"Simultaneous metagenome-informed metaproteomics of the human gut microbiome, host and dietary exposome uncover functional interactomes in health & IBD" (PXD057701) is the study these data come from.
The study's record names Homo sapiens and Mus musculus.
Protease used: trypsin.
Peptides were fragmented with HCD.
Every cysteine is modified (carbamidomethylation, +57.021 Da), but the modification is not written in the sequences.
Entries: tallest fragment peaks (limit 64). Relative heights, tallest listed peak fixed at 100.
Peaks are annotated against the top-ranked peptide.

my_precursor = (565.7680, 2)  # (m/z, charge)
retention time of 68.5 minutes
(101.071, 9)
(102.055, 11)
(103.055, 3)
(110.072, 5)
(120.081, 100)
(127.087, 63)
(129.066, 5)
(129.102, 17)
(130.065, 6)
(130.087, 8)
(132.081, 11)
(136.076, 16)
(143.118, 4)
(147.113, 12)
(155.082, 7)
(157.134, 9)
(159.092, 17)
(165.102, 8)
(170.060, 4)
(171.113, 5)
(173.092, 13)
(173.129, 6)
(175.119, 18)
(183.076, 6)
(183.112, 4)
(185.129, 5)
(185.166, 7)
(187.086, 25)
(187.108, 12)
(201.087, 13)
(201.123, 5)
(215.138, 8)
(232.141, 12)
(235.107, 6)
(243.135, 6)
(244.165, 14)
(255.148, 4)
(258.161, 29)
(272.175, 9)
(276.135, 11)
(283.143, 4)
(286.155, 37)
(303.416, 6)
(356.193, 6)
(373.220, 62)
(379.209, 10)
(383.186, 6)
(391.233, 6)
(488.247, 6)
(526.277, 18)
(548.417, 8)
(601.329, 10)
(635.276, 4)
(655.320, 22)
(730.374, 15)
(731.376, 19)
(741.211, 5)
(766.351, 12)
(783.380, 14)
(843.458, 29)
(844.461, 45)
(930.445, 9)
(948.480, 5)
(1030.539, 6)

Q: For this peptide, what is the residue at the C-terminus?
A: Arginine (R).

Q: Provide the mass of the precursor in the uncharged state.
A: 1129.521 Da, from (m/z − 1.00728) × 2.

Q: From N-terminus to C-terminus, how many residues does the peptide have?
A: The peptide is 9 residues long.

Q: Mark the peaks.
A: 120.08 is imm(F), 655.32 is y5, 526.28 is y4, 175.12 is y1, 783.38 is y6, 201.09 is b2, 173.09 is a2, 766.35 is y6-NH3, 232.14 is y2, 102.06 is a1, 379.21 is y3, 101.07 is imm(Q), 930.45 is y7, 183.08 is b2-H2O, 383.19 is y6-H2O++

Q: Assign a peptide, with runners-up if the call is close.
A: EAFQEFFGR (0.99)